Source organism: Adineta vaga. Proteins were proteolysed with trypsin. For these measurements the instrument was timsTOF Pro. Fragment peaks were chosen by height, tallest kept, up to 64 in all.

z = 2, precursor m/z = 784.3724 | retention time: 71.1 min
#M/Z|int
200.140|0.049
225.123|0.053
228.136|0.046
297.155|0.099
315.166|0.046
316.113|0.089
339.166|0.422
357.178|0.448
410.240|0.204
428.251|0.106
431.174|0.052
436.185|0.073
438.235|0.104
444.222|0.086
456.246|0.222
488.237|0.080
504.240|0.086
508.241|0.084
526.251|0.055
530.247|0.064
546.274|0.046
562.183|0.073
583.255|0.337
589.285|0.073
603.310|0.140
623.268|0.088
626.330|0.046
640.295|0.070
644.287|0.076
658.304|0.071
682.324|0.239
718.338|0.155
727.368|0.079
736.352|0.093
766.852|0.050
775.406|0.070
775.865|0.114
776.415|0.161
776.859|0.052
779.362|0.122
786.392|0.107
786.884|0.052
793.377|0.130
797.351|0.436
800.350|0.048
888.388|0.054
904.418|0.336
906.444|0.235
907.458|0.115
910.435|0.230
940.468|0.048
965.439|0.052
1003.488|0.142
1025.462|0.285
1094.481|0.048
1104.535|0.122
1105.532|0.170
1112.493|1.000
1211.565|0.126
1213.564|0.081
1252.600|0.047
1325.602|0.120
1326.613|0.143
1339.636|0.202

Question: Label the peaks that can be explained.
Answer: b2-H2O (225.123), b3-H2O (339.166), b3 (357.178), a4 (428.251), int. SDID (431.174), y3 (436.185), b4-H2O (438.235), b4 (456.246), b5-NH3 (526.251), y4 (583.255), b6-H2O (640.295), b6 (658.304), y5 (682.324), y6 (797.351), y7 (910.435), y8 (1025.462), y9-H2O (1094.481), y9 (1112.493), y10 (1211.565), y11 (1325.602), y11 13C (1326.613)

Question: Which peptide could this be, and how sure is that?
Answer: ELNVSDIDVFC(+57.02)EK - 99%
Probable second peptide in the scan: NISFTVWDVGGQDK (2+), giving b2 (228.136), b3 (315.166), y5 (504.240), y6 (603.310), y7 (718.338), y8 (904.418), y9 (1003.488), y10 (1104.535)